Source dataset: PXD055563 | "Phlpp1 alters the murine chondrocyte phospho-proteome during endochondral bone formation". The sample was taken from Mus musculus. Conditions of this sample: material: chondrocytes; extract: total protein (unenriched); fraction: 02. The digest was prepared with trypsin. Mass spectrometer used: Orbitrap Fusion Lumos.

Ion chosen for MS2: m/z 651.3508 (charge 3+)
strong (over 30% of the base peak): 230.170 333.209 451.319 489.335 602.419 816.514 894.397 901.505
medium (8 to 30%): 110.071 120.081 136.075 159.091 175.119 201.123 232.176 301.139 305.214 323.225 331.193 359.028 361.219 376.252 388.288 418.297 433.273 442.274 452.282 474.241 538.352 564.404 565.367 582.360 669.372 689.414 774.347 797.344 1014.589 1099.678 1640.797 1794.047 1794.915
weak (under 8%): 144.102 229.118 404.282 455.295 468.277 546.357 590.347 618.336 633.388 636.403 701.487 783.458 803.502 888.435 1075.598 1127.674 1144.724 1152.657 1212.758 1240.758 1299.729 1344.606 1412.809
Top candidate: [TMTpro]-AILVDLEPGTM[Dioxidation]DSVR, probability 0.85; alternatively something unlisted, probability 0.15
Calculated monoisotopic mass: 1951.0257 Da
Precursor mass error: +2.5 ppm
Matched intensity: 29%
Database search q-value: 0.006
Residues the ladder does not order: L6-E7, G9-D12, S13-V14
Marked peaks: 894.397 = y8+, 816.514 = b5+, 602.419 = b3+, 489.335 = b2+, 305.214 = tag ion, 175.119 = y1+, 797.344 = y7+, 376.252 = b1+, 361.219 = y3+, 701.487 = b4+